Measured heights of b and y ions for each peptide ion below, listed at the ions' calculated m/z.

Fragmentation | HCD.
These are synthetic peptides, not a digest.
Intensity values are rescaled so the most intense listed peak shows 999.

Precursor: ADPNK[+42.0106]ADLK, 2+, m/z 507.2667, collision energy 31
  147.113 120 (y(1)+)
  187.071 150 (b(2)+)
  260.197 460 (y(2)+)
  375.224 30 (y(3)+)
  414.235 999 (y(7)++)
  446.261 80 (y(4)+)
  471.748 30 (y(8)++)
  568.273 460 (b(5)+)
  616.366 120 (y(5)+)
  730.409 210 (y(6)+)
  827.462 420 (y(7)+)
  942.489 10 (y(8)+)

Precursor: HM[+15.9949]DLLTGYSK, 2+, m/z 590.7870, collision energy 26
  147.113 384 (y(1)+)
  234.145 768 (y(2)+)
  285.102 461 (b(2)+)
  397.208 77 (y(3)+)
  400.129 154 (b(3)+)
  454.230 230 (y(4)+)
  513.213 230 (b(4)+)
  522.258 230 (y(9)++)
  555.277 461 (y(5)+)
  626.297 230 (b(5)+)
  668.361 77 (y(6)+)
  781.445 77 (y(7)+)
  784.366 307 (b(7)+)
  896.472 922 (y(8)+)
  947.429 461 (b(8)+)
  1034.461 230 (b(9)+)
  1043.508 999 (y(9)+)

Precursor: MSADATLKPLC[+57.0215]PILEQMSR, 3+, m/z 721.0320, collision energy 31
  175.119 100 (y(1)+)
  219.080 290 (b(2)+)
  262.151 60 (y(2)+)
  290.117 50 (b(3)+)
  393.191 80 (y(3)+)
  405.144 130 (b(4)+)
  476.181 30 (b(5)+)
  487.260 180 (y(8)++)
  521.250 190 (y(4)+)
  567.276 70 (y(9)++)
  650.293 360 (y(5)+)
  690.313 70 (b(7)+)
  736.392 240 (y(12)++)
  763.377 679 (y(6)+)
  792.934 30 (y(13)++)
  843.458 70 (y(14)++)
  878.976 140 (y(15)++)
  936.490 150 (y(16)++)
  972.008 180 (y(17)++)
  973.514 799 (y(8)+)
  1015.524 220 (y(18)++)
  1028.544 60 (b(10)+)
  1133.544 130 (y(9)+)
  1188.575 110 (b(11)+)
  1246.628 60 (y(10)+)
  1343.681 999 (y(11)+)
  1471.776 90 (y(12)+)

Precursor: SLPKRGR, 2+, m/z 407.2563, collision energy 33
  175.119 340 (y(1)+)
  201.123 130 (b(2)+)
  232.140 70 (y(2)+)
  307.198 999 (y(5)++)
  363.740 120 (y(6)++)
  388.242 50 (y(3)+)
  516.336 30 (y(4)+)
  613.389 490 (y(5)+)

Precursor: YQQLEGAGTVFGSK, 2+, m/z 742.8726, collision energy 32
  147.113 60 (y(1)+)
  234.145 70 (y(2)+)
  291.166 260 (y(3)+)
  292.129 999 (b(2)+)
  420.188 500 (b(3)+)
  438.235 569 (y(4)+)
  533.272 120 (b(4)+)
  537.303 180 (y(5)+)
  597.312 20 (y(12)++)
  638.351 90 (y(6)+)
  662.314 40 (b(5)+)
  695.372 390 (y(7)+)
  766.409 160 (y(8)+)
  823.431 909 (y(9)+)
  952.473 719 (y(10)+)
  1065.557 569 (y(11)+)
  1193.616 410 (y(12)+)

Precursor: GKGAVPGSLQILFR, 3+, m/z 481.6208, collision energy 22
  175.119 70 (y(1)+)
  186.124 50 (b(2)+)
  218.139 20 (y(3)++)
  255.655 30 (b(6)++)
  274.681 90 (y(4)++)
  284.166 10 (b(7)++)
  314.182 50 (b(4)+)
  322.187 320 (y(2)+)
  327.682 140 (b(8)++)
  338.711 130 (y(5)++)
  384.224 170 (b(9)++)
  395.253 140 (y(6)++)
  413.251 619 (b(5)+)
  435.271 759 (y(3)+)
  438.769 10 (y(7)++)
  448.253 200 (b(10)++)
  504.795 90 (b(11)++)
  510.303 10 (b(6)+)
  515.806 519 (y(9)++)
  548.355 999 (y(4)+)
  561.338 20 (b(12)++)
  565.340 30 (y(10)++)
  567.325 110 (b(7)+)
  654.357 539 (b(8)+)
  676.414 839 (y(5)+)
  767.441 220 (b(9)+)
  789.498 60 (y(6)+)
  876.530 20 (y(7)+)
  895.500 210 (b(10)+)
  933.552 30 (y(8)+)
  1008.584 30 (b(11)+)
  1030.604 10 (y(9)+)

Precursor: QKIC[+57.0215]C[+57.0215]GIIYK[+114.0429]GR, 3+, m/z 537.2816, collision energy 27
  175.119 20 (y(1)+)
  232.140 120 (y(2)+)
  257.161 10 (b(2)+)
  319.174 160 (y(4)++)
  370.245 20 (b(3)+)
  374.167 70 (b(6)++)
  375.716 200 (y(5)++)
  430.710 100 (b(7)++)
  432.259 10 (y(6)++)
  474.278 290 (y(3)+)
  487.252 20 (b(8)++)
  530.276 20 (b(4)+)
  540.785 10 (y(8)++)
  620.800 30 (y(9)++)
  637.342 999 (y(4)+)
  677.342 20 (y(10)++)
  741.389 30 (y(11)++)
  747.328 140 (b(6)+)
  750.426 799 (y(5)+)
  860.412 170 (b(7)+)
  863.510 40 (y(6)+)
  920.531 40 (y(7)+)
  973.496 40 (b(8)+)
  1080.562 20 (y(8)+)

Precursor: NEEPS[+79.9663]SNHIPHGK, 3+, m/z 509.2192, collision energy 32
  147.113 260 (y(1)+)
  204.134 290 (y(2)+)
  244.093 440 (b(2)+)
  341.193 110 (y(3)+)
  344.698 60 (y(6)++)
  373.135 210 (b(3)+)
  438.246 999 (y(4)+)
  551.330 140 (y(5)+)
  577.261 260 (y(10)++)
  641.782 50 (y(11)++)
  688.389 90 (y(6)+)

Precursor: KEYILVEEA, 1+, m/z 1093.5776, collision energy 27
  258.145 110 (b(2)+)
  348.140 20 (y(3)+)
  421.208 90 (b(3)+)
  447.209 10 (y(4)+)
  534.292 400 (b(4)+)
  560.293 30 (y(5)+)
  647.376 609 (b(5)+)
  673.377 30 (y(6)+)
  746.445 999 (b(6)+)
  836.440 30 (y(7)+)
  875.487 509 (b(7)+)
  1004.530 500 (b(8)+)

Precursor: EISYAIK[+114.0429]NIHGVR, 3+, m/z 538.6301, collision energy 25
  175.119 50 (y(1)+)
  234.638 20 (y(4)++)
  243.134 90 (b(2)+)
  330.166 20 (b(3)+)
  331.209 80 (y(3)+)
  348.201 40 (y(6)++)
  468.268 100 (y(4)+)
  469.270 270 (y(7)++)
  525.812 370 (y(8)++)
  561.331 679 (y(9)++)
  581.352 20 (y(5)+)
  642.862 230 (y(10)++)
  686.378 999 (y(11)++)
  695.395 50 (y(6)+)
  742.920 20 (y(12)++)
  937.533 40 (y(7)+)
  1050.617 10 (y(8)+)

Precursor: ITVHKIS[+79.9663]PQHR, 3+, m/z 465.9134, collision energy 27
  175.119 170 (y(1)+)
  215.139 330 (b(2)+)
  269.148 190 (y(4)++)
  312.178 80 (y(2)+)
  473.237 140 (y(7)++)
  537.289 400 (y(4)+)
  541.766 889 (y(8)++)
  579.361 70 (b(5)+)
  591.301 849 (y(9)++)
  611.311 40 (b(10)++)
  641.824 999 (y(10)++)
  704.288 110 (y(5)+)
  817.372 140 (y(6)+)
  945.467 150 (y(7)+)

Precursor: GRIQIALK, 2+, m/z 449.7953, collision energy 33
  147.113 609 (y(1)+)
  214.130 20 (b(2)+)
  228.140 50 (b(4)++)
  260.197 230 (y(2)+)
  284.682 50 (b(5)++)
  320.200 50 (b(6)++)
  327.214 10 (b(3)+)
  331.234 70 (y(3)+)
  444.318 20 (y(4)+)
  455.272 430 (b(4)+)
  568.357 440 (b(5)+)
  639.394 999 (b(6)+)
  685.461 20 (y(6)+)
  752.478 400 (b(7)+)